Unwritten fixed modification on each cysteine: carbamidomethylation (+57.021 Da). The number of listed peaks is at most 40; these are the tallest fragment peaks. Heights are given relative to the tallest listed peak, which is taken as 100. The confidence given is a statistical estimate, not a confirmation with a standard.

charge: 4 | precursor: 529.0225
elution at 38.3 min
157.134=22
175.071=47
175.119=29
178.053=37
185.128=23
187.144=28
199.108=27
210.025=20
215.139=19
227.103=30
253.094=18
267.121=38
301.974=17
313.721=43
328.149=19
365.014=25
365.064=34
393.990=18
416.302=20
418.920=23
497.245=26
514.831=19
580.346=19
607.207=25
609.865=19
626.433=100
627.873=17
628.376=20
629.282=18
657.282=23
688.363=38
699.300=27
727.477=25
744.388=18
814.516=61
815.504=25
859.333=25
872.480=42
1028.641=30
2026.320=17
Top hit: DSPRQDCPETLSTPIKLR (probable)
Calculated monoisotopic mass: 2112.0634 Da
Mass error: -1.2 ppm
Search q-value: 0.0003
Observed mass: 2112.061 Da
Order not shown by the fragments: D1-D6, P8-E9, T10-L11, P14-I15, K16-L17
Matched peaks:
626.43 → y5
814.52 → y7
175.07 → a2
313.72 → y5²⁺
227.10 → int PE
1028.64 → y9
175.12 → y1
187.14 → int TL-CO
699.30 → b6
199.11 → int TP
497.25 → int PRQD
727.48 → y6
859.33 → b7
418.92 → y11³⁺
416.30 → y3
628.38 → y11²⁺+i
215.14 → int TL
328.15 → int PET
514.83 → y9²⁺
627.87 → y11²⁺

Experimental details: Species sampled: Arabidopsis thaliana. Conditions of this sample: strain: Col-0; material: seedlings; time: 2 weeks old. Proteins were cut into peptides with trypsin. The instrument was Q Exactive, and the fragmentation method was HCD.